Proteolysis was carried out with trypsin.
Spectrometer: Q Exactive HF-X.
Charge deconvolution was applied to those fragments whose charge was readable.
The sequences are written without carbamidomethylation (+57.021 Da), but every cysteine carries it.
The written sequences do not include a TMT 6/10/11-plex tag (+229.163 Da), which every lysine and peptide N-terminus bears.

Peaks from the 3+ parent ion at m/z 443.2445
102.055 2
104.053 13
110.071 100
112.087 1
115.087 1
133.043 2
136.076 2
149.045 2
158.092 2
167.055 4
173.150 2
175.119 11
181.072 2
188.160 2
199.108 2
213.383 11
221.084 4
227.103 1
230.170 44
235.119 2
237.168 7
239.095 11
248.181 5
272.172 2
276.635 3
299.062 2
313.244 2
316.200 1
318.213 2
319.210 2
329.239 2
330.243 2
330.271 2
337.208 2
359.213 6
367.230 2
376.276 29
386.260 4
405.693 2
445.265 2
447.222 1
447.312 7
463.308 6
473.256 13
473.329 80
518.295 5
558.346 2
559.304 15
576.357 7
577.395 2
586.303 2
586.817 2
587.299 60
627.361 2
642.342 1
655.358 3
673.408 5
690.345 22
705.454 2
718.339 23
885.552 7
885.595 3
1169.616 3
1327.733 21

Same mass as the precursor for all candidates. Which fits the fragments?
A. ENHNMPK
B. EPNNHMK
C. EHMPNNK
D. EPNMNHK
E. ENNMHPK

Answer: E, ENNMHPK. Matched b and y ions by option: 5 for A, 2 for B, 2 for C, 2 for D and 7 for E.

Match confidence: probable, 95%
Labelled peaks:
y(1): 376.28
y(2): 473.33
y(2)^2: 237.17
b(1): 359.21
b(2): 473.26
b(3): 587.30
b(4): 718.34
a(2): 445.27
a(3): 559.30
a(4): 690.35
HP internal: 235.12
imm(E): 102.06
imm(M): 104.05
imm(H): 110.07
intact tag: 230.17